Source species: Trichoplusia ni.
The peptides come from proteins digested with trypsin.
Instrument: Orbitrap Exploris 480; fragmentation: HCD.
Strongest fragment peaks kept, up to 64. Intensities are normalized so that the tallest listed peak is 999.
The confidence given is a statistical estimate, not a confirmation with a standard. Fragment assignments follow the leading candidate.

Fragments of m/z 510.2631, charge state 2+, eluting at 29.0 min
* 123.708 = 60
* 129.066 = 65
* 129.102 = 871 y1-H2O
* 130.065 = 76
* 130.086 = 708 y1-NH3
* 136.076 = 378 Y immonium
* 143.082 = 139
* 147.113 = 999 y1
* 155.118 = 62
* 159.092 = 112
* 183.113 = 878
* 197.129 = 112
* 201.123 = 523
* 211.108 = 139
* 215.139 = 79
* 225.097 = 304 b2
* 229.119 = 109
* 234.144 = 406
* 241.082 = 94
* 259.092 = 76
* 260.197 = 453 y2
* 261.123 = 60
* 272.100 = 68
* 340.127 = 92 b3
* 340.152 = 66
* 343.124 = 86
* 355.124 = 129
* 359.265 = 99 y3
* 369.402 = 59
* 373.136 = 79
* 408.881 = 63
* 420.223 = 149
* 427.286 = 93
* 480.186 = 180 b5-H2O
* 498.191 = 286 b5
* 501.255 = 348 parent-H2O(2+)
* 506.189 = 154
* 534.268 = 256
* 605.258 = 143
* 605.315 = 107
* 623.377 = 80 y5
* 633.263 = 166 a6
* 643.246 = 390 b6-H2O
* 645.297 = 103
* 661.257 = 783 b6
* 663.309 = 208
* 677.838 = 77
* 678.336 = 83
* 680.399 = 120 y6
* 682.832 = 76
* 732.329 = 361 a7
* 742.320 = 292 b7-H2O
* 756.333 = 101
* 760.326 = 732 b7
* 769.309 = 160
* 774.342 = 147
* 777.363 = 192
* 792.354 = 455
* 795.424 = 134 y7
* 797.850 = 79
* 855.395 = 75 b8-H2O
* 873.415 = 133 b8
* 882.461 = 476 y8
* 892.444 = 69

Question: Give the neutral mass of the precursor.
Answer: The m/z less the proton mass (1.00728), all multiplied by 2, is 1018.512 Da.

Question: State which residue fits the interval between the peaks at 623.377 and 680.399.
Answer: The separation is 57.022, consistent with glycine (G) at residue mass 57.021.

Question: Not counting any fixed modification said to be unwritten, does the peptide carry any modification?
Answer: No, none.

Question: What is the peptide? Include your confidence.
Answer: HSDGTYVLK (0.99)

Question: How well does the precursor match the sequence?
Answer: Using the theoretical m/z of 510.2615, one obtains an error of +3.2 ppm.